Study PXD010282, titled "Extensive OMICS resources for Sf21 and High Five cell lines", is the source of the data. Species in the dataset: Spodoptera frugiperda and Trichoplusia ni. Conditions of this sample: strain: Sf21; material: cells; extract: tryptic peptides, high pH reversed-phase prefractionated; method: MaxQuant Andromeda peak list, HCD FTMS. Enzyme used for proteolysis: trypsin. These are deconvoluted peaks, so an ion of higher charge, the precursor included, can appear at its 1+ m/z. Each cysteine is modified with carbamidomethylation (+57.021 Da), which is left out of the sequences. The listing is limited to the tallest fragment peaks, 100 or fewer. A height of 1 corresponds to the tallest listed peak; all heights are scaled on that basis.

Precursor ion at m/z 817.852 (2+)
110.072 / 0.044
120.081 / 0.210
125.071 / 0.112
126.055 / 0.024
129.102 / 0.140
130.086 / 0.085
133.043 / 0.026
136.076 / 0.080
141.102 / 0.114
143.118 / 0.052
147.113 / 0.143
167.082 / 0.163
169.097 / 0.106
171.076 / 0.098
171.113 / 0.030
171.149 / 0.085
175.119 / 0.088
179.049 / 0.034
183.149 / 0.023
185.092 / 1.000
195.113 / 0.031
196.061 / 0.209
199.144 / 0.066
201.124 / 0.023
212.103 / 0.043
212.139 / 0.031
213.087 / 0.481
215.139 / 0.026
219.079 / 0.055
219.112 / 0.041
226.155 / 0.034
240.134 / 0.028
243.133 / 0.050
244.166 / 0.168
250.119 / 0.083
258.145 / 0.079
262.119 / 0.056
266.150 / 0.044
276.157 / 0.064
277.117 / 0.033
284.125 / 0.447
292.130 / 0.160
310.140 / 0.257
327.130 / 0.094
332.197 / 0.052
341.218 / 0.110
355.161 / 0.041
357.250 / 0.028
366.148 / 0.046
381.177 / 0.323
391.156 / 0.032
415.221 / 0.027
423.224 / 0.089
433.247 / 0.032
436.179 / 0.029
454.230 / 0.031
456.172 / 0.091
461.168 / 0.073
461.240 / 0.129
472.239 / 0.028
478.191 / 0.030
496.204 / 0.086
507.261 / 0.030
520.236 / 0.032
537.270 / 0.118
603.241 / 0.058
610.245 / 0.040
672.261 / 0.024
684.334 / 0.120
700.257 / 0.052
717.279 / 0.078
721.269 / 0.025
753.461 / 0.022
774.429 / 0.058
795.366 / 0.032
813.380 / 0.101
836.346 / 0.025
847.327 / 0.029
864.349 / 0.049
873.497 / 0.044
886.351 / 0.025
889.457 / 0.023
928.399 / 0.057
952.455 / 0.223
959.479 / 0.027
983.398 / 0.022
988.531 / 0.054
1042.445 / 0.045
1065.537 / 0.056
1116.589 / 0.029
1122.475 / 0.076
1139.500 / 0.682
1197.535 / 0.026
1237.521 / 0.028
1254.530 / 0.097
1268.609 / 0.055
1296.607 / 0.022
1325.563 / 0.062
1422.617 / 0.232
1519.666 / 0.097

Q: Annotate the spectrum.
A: {"185.092": "a2", "1139.500": "y9", "213.087": "b2", "284.125": "int(PAD)", "381.177": "b4", "310.140": "b3", "1422.617": "y12", "120.081": "imm(F)", "292.130": "b3-H2O", "147.113": "y1", "129.102": "y1-H2O", "684.334": "y5", "537.270": "y4", "141.102": "int(PA-CO)", "169.097": "int(PA)", "813.380": "y6", "1254.530": "y10", "1519.666": "y13", "327.130": "int(DPN)", "456.172": "int(PNDE)", "423.224": "y3", "496.204": "b5", "130.086": "y1-NH3", "258.145": "y2-H2O", "717.279": "int(PNDEFN)", "1122.475": "y9-NH3", "276.157": "y2", "1325.563": "y11", "603.241": "int(PNDEF)", "928.399": "y7", "262.119": "int(FN)", "1042.445": "y8", "266.150": "int(PPA)", "212.103": "int(PN)", "610.245": "int(PADPND)", "277.117": "int(EF)", "795.366": "y6-H2O", "520.236": "y4-NH3", "195.113": "int(PP)", "478.191": "b5-H2O"}

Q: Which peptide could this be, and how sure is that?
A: DPPADPNDEFNFEK
Match confidence: 99%

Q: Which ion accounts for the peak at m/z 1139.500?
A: The m/z 1139.500 peak is y9, meaning the last 9 residues (PNDEFNFEK), charge 1+.

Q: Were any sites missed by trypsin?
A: None present.